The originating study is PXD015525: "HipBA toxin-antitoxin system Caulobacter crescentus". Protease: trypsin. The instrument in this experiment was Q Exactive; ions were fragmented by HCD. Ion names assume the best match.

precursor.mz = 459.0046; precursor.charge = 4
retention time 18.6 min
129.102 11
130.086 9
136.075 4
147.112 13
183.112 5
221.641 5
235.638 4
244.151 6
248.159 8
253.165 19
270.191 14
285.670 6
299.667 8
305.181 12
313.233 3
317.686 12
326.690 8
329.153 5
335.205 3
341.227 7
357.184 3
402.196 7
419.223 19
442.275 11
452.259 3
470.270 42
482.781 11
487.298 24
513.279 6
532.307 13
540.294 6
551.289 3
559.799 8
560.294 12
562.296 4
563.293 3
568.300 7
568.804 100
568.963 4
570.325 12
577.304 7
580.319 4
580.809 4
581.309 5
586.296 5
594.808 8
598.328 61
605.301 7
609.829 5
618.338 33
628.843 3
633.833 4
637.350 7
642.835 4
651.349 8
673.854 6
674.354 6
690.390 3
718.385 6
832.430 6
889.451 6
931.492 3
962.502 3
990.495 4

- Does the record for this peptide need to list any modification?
  Nope.

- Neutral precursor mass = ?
  Using (m/z − 1.00728) × 4, the mass is 1831.989 Da.

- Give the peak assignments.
  129.10 y1-H2O+, 130.09 y1-NH3+, 136.08 imm. Y, 147.11 y1+, 235.64 b4++, 248.16 y2+, 253.17 b2-NH3+, 270.19 b2+, 299.67 b5++, 305.18 y3+, 313.23 a3+, 329.15 internal-GDR, 341.23 b3+, 357.18 internal-RAE, 402.20 y4-NH3+, 419.22 y4+, 442.28 a4+, 452.26 b4-H2O+, 470.27 b4+, 482.78 y8++, 513.28 b9++, 532.31 y5+, 540.29 y9++, 559.80 y10-H2O++, 560.29 y10-NH3++, 568.80 y10++, 580.32 b5-H2O+, 586.30 b10-NH3++, 594.81 b10++, 598.33 b5+, 609.83 y11-NH3++, 618.34 y11++, 642.84 b11-NH3++, 651.35 b11++, 673.85 y12-NH3++, 674.35 y12-NH3++ iso1

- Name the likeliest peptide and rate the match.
  LRAEQVGDRYILNGTK
Probability correct: 99%